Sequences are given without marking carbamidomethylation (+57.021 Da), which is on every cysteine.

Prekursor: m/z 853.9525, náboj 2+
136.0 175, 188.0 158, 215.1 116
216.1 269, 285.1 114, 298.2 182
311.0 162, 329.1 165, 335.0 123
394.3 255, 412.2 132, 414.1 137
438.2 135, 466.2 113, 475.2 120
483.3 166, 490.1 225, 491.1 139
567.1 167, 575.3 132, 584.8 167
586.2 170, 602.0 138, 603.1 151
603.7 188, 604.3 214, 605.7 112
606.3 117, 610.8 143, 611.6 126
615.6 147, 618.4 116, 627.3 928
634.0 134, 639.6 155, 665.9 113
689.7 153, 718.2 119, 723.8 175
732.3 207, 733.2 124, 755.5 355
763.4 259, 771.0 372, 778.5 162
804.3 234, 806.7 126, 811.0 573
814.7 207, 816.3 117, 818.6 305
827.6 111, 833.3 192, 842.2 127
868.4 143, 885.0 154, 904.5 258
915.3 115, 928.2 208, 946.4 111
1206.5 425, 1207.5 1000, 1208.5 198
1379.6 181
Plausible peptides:
  NTLTAPYNDLETVKK | 99%
Chemical formula: C75H123N19O26 | Error: +1.0 ppm | Bond coverage: 7 of 14 | From protein: Glutamate-1-semialdehyde 2,1-aminomutase (hemL, Q110Z9) | Position in protein: 182-196 | Protein's organism: Trichodesmium erythraeum | Precursor neutral mass: 1705.890 Da | Residues the ladder does not order: N1-T2, P6-Y7, N8-L10, T12-K15
Explained peaks: 136.0 Imm-Y, 188.0 a2, 216.1 b2, 311.0 b3-H2O, 329.1 b3, 412.2 b4-H2O, 475.2 y4, 483.3 b5-H2O, 586.2 y5-H2O, 603.7 y10^2, 604.3 y5, 639.6 y11^2, 946.4 y8, 1206.5 y10

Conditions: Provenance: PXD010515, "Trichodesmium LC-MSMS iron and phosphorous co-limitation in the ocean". Species: Trichodesmium erythraeum IMS101. The sample: strain: IMS101. Digestion enzyme: trypsin. Instrument | Orbitrap Fusion. The fragment scans are low resolution (about ±0.5 m/z).